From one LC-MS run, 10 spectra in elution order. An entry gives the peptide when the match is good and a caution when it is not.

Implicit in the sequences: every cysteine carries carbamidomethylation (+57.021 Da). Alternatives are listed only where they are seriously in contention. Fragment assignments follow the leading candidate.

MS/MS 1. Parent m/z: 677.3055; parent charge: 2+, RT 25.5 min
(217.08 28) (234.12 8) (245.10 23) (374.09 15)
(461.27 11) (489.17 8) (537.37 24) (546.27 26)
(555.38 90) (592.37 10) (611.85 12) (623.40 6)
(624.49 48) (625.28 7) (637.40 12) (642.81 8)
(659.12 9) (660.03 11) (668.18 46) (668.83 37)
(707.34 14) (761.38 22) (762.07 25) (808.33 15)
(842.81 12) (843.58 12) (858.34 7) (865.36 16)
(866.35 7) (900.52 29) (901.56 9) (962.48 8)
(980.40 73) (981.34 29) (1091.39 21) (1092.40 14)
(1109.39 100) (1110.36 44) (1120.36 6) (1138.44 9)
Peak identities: 217.08 a2 or y2-17, 234.12 y2, 245.10 b2, 374.09 b3, 461.27 y4, 489.17 b4, 546.27 b5, 555.38 y10^2, 592.37 y5, 611.85 y11^2, 668.18 precursor-18^2, 707.34 y6, 808.33 y7, 865.36 y8, 866.35 y8 isotope, 962.48 y9-18, 980.40 y9, 981.34 y9 isotope, 1091.39 y10-18, 1092.40 y10-18 isotope, 1109.39 y10, 1110.36 y10 isotope, 1120.36 b10
Leading candidate: MIEN[Deamidated]GTDMNLSK
Match confidence: near certain, 99%
Intensity explained: 69%
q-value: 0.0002
Protein match: Basic amino acid ABC transporter substrate-binding protein (B2M23_17540, A0AAC9W4E4)

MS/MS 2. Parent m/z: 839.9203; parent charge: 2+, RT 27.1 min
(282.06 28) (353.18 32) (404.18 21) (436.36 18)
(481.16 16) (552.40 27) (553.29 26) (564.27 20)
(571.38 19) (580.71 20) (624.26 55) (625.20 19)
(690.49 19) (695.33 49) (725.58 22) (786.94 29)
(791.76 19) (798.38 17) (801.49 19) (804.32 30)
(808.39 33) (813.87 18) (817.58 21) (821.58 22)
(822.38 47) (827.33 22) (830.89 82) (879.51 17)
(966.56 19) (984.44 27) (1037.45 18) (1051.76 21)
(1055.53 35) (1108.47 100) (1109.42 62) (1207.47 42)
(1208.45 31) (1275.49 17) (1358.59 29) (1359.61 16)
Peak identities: 282.06 b3-18, 404.18 y4, 571.38 b6, 624.26 y6, 625.20 y6 isotope, 690.49 y15^2, 695.33 y7, 808.39 y8, 830.89 precursor-18^2, 879.51 y9, 966.56 b11-18, 984.44 b11, 1037.45 b12-18, 1055.53 b12, 1108.47 y12, 1109.42 y12 isotope, 1207.47 y13, 1208.45 y13 isotope, 1275.49 b14
Leading candidate: Q[Deamidated]VATAVGDGAIAGYGAEK
Match confidence: near certain, 99%
Intensity explained: 58%
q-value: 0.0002

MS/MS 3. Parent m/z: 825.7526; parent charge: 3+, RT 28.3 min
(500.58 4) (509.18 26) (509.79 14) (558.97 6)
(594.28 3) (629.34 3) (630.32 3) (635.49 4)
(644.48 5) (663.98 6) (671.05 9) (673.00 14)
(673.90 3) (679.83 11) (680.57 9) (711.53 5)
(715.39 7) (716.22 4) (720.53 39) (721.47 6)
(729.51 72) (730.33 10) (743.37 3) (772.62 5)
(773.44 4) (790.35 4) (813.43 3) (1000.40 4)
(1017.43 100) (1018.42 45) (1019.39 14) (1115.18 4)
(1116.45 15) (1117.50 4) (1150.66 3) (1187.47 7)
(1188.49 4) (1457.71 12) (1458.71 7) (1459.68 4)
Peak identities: 509.18 y9^2, 558.97 y10^2, 594.28 y11^2, 630.32 b6, 644.48 b13^2, 671.05 b14-18^2, 679.83 b14^2, 715.39 a7, 720.53 b15-18^2, 729.51 b15^2, 743.37 b7, 813.43 b8-17, 1000.40 y9-17, 1017.43 y9, 1018.42 y9 isotope, 1115.18 b22^2, 1116.45 y10, 1117.50 y10 isotope, 1150.66 b23^2, 1187.47 y11, 1188.49 y11 isotope, 1457.71 b15, 1458.71 b15 isotope
Leading candidate: TKSLAELSDGATIAVPNDTTNEAR as its M+1 isotope
Match confidence: very likely, 90%
Intensity explained: 78%
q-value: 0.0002

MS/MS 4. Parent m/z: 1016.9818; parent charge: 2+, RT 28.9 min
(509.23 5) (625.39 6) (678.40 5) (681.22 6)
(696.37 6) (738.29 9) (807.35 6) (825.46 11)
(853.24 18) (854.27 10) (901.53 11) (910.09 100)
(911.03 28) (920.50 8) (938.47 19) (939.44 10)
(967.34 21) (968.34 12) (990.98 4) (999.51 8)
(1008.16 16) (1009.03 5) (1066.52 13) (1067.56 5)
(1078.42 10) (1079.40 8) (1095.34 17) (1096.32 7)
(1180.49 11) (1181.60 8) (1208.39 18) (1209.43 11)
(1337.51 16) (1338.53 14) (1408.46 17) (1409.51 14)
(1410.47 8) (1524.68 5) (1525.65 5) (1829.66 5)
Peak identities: 509.23 y5, 625.39 b6, 678.40 b7-18, 681.22 y7, 696.37 b7, 738.29 y8, 807.35 b8-18, 825.46 b8, 853.24 y9, 854.27 y9 isotope, 910.09 y18^2, 920.50 b9-18, 938.47 b9, 939.44 b9 isotope, 967.34 y10, 968.34 y10 isotope, 1008.16 precursor-18^2, 1066.52 b10, 1067.56 b10 isotope, 1078.42 y11-17, 1079.40 y11-17 isotope, 1095.34 y11, 1096.32 y11 isotope, 1180.49 b11, 1181.60 b11 isotope, 1208.39 y12, 1209.43 y12 isotope, 1337.51 y13, 1338.53 y13 isotope, 1408.46 y14, 1409.51 y14 isotope, 1524.68 b15, 1525.65 b15 isotope, 1829.66 b18
Leading candidate: LTPEAIAEIQNN[Deamidated]GGDSSMGK
Match confidence: very likely, 90%
Alternative assignments: LTPEAIAEIQN[Deamidated]NGGDSSMGK - long shot, 5%
The site of the modification is ambiguous.
Intensity explained: 88%
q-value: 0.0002

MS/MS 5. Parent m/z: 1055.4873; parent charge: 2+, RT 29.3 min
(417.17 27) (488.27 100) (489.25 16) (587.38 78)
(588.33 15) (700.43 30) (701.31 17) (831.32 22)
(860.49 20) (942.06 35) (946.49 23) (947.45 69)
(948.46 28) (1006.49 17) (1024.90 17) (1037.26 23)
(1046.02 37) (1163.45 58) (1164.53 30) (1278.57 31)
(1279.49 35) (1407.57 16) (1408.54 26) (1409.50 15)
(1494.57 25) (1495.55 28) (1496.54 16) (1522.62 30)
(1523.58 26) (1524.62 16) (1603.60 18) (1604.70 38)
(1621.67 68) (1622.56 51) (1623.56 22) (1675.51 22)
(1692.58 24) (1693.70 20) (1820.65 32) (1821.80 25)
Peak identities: 417.17 y4, 488.27 y5, 489.25 y5 isotope, 587.38 y6, 588.33 y6 isotope, 700.43 y7, 701.31 y7 isotope, 831.32 b7, 860.49 y8, 942.06 y17^2, 946.49 b8, 947.45 y9, 948.46 y9 isotope, 1046.02 precursor-18^2, 1163.45 y11, 1164.53 y11 isotope, 1278.57 y12, 1407.57 y13, 1494.57 y14, 1495.55 y14 isotope, 1522.62 b13, 1523.58 b13 isotope, 1603.60 b14-18, 1621.67 b14, 1622.56 b14 isotope, 1692.58 b15, 1693.70 b15 isotope, 1820.65 b16, 1821.80 b16 isotope
Leading candidate: ILCDLSEDSESCIVAQGGR as its M+1 isotope
Match confidence: near certain, 99%
Intensity explained: 80%
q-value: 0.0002
Protein match: GTPase Obg (obg, A0AAC9QW74)

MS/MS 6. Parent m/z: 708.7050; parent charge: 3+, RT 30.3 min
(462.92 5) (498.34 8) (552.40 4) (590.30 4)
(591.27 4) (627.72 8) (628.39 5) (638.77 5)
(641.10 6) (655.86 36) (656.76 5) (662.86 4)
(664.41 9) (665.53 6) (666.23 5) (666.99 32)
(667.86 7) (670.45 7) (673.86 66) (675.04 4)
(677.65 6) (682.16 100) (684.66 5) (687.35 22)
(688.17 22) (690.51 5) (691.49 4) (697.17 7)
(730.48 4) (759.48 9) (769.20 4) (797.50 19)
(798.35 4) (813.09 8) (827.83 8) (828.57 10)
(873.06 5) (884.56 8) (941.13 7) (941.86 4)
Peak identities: 627.72 y17^3, 664.41 y6, 673.86 b12^2, 730.48 b13^2, 827.83 y15^2, 884.56 y16^2, 941.13 y17^2
Leading candidate: LEIIHFNAAEAHLGPYAEK as its M+1 isotope
Match confidence: very likely, 90%
Intensity explained: 22%
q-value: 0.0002
Protein match: Barstar family protein (B2M23_18060, A0AAC9W4N3)

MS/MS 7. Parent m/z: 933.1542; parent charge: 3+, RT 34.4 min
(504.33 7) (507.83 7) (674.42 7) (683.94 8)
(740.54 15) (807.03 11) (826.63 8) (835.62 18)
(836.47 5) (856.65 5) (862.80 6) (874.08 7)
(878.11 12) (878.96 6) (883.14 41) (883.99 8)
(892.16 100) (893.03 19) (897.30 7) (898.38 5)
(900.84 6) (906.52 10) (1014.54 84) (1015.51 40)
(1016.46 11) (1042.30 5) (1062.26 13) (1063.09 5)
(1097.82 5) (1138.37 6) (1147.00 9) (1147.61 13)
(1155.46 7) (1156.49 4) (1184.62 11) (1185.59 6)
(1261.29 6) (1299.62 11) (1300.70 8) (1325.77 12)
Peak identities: 504.33 y4, 507.83 y10^2, 674.42 y6, 683.94 b15-18^2, 740.54 b16-18^2, 807.03 b17^2, 835.62 b18^2, 878.11 y18^2, 883.14 b19-18^2, 892.16 b19^2, 1014.54 y10, 1015.51 y10 isotope, 1042.30 b11, 1062.26 b23^2, 1097.82 b24^2, 1147.00 b25^2, 1155.46 b12, 1156.49 b12 isotope, 1184.62 y12, 1185.59 y12 isotope, 1261.29 b27^2, 1299.62 y13, 1300.70 y13 isotope, 1325.77 b28^2
Leading candidate: VSVFGESHGAAIGATIDGLPSGVAVDLEK as its M+1 isotope
Match confidence: very likely, 90%
Intensity explained: 78%
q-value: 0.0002
Protein match: Chorismate synthase (aroC, A0ABT5UR36)

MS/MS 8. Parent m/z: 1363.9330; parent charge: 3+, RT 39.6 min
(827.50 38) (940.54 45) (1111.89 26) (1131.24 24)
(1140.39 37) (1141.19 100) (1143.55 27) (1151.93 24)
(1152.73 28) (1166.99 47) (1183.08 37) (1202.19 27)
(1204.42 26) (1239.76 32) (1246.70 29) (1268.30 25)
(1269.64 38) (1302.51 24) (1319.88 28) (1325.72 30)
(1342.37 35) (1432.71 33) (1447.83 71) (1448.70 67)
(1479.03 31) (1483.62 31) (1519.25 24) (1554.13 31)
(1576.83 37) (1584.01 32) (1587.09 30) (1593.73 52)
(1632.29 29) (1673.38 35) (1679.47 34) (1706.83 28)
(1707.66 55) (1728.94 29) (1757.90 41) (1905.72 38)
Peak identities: 827.50 y7, 940.54 y8, 1131.24 y19^2, 1166.99 y20^2, 1183.08 b24-18^2, 1202.19 y21^2, 1239.76 b25-18^2, 1269.64 y11, 1319.88 b26-18^2, 1432.71 y12, 1447.83 y26^2, 1483.62 y27^2, 1905.72 y16
Leading candidate: ACEASNASTCAAGTTTMAAQNLAELCYDTLIEEGFM[Oxidation]AK as its M+2 isotope
Match confidence: likely, 75%
Alternative assignments: ACEASNASTCAAGTTTMAAQN[Deamidated]LAELCYDTLIEEGFM[Oxidation]AK as its M+1 isotope - long shot, 10%
The extra dalton could be deamidation or an isotope peak.

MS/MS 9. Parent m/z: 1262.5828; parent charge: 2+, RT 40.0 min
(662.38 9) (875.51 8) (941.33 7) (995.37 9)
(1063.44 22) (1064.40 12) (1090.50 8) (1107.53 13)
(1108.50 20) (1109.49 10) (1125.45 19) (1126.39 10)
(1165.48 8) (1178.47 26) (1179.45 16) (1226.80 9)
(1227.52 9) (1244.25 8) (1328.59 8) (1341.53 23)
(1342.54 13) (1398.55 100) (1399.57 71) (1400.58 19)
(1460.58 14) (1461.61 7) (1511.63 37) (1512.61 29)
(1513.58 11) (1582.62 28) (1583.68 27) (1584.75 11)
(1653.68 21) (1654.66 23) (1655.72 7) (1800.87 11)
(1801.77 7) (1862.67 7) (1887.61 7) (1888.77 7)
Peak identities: 662.38 y6 or y12-18^2, 875.51 y8, 941.33 b9, 995.37 b10-17, 1063.44 y10, 1064.40 y10 isotope, 1107.53 b11-18, 1108.50 b11-17, 1109.49 b11-17 isotope, 1125.45 b11, 1126.39 b11 isotope, 1165.48 b12-17, 1178.47 y11, 1179.45 y11 isotope, 1328.59 b13-17, 1341.53 y12, 1342.54 y12 isotope, 1398.55 y13, 1399.57 y13 isotope, 1460.58 b14, 1461.61 b14 isotope, 1511.63 y14, 1512.61 y14 isotope, 1582.62 y15, 1583.68 y15 isotope, 1653.68 y16, 1654.66 y16 isotope, 1800.87 y17, 1801.77 y17 isotope
Leading candidate: YSEAANSFAALGYDGMNVMAEAIK as its M+1 isotope
Match confidence: very likely, 90%
Intensity explained: 85%
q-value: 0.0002

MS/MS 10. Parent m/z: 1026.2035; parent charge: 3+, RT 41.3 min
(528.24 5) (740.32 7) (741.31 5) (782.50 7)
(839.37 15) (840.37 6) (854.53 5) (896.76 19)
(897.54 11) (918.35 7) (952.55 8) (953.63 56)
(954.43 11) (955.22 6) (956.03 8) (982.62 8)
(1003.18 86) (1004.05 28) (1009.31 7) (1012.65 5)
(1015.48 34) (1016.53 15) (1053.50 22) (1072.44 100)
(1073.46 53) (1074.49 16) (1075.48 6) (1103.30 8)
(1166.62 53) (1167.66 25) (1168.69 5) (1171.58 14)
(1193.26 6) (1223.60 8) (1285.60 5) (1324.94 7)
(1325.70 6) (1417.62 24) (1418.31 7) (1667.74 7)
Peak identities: 782.50 b8, 896.76 b17^2, 918.35 y8, 953.63 b18^2, 956.03 y17^2, 982.62 b10, 1003.18 b19^2, 1012.65 y18^2, 1015.48 y9, 1016.53 y9 isotope, 1053.50 b11, 1072.44 y10, 1073.46 y10 isotope, 1166.62 b12, 1167.66 b12 isotope, 1171.58 y11, 1417.62 b27^2
Leading candidate: VAVLQGDVAEALPDWEVIVGPTEAMQ[Deamidated]IPK
Match confidence: likely, 80%

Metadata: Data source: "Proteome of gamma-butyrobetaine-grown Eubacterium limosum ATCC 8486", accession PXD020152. Sample origin: Eubacterium limosum. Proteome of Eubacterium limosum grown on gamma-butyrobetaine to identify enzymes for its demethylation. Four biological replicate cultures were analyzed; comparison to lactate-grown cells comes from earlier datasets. Recorded for this sample: strain: ATCC 8486; genome: CP019962.1; material: cells; treatment: gamma-butyrobetaine as growth substrate; dose: 50 mM; medium: defined anaerobic low salt medium. Protease for the digest: trypsin. Measurements were performed with Orbitrap Fusion as the instrument. Expect fragment mass errors of up to 0.5 m/z.